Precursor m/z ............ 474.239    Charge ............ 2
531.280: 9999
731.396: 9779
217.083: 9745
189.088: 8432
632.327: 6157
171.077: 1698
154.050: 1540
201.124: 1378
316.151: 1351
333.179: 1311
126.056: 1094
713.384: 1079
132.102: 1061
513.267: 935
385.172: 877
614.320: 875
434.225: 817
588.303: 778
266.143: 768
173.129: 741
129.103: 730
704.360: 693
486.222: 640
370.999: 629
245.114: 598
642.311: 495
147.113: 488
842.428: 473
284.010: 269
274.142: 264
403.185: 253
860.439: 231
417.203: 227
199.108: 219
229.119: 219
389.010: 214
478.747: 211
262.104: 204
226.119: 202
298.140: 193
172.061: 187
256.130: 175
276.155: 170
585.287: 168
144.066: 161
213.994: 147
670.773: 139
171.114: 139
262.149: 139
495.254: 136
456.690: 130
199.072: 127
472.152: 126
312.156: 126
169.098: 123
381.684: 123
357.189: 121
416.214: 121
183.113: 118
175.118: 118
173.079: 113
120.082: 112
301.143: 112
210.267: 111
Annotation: y1 +K (147.113) | y2 +E (276.155) | y3 +G (333.179) | y4 +T (434.225) | y5 +P (531.280) | y5++ (266.143) | y6 +T (632.327) | y7 +V (731.396) | y8 +E (860.439) | b2 +SE (217.083) | b3 +V (316.151) | b4 +T (417.203) | y1-H2O (129.103) | y4-H2O (416.214) | y5-H2O (513.267) | y6-H2O (614.320) | y7-H2O (713.384) | y8-H2O (842.428) | b2-H2O (199.072) | b3-H2O (298.140) | a2 (189.088) | internal TP-CO (171.114) | internal VT-CO (173.129) | internal VT-H2O (183.113) | internal TP (199.108) | internal VT (201.124) | internal EV (229.119) | internal PTG (256.130) | internal PTGE (385.172)
Suggested sequence: SEVTPTGEK (confident)
Modifications: none
Monoisotopic mass: 946.4607 Da
Species: Homo sapiens
Measured neutral mass: 946.463 Da
Order not shown by the fragments: none

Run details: Species: Homo sapiens. Fragment ions were generated by HCD.